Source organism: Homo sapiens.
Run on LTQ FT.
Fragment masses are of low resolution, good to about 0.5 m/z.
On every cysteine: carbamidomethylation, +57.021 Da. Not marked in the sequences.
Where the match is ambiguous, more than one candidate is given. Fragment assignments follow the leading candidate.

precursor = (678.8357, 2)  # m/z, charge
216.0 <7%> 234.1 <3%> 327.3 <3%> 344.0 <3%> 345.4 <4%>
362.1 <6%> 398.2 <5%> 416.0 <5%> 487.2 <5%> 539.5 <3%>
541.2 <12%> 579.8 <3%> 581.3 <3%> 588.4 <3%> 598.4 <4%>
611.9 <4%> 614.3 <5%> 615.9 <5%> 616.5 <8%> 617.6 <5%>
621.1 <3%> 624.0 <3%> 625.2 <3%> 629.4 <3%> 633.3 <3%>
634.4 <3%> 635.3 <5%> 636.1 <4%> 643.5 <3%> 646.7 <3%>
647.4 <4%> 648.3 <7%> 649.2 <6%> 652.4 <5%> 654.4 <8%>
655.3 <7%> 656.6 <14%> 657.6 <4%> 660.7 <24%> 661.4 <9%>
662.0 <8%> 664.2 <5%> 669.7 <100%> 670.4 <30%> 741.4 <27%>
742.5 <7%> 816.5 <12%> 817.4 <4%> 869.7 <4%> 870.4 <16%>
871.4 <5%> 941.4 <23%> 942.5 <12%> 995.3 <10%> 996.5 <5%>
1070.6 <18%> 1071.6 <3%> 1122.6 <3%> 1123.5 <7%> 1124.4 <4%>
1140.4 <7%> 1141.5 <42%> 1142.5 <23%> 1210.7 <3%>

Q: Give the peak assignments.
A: 669.7: precursor-H2O 2+, 1141.5: y10, 741.4: y6, 1142.5: y10 iso1, 941.4: y8, 1070.6: y9, 870.4: y7, 541.2: y4, 816.5: b8, 942.5: y8 iso1, 654.4: y5, 616.5: b6, 1123.5: y10-H2O, 742.5: y6 iso1, 216.0: b2, 871.4: y7 iso1, 398.2: b4-H2O, 487.2: b5, 635.3: y11 2+, 817.4: b8 iso1, 1071.6: y9 iso1

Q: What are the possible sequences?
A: SKAEAESLYQSK[+15.9949]
Confidence: high

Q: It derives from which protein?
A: Keratin, type II cytoskeletal 1 (KRT1, P04264), residues 365 to 376.

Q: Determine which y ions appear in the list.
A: y4, y5, y6, y7, y8, y9, y10 and y11.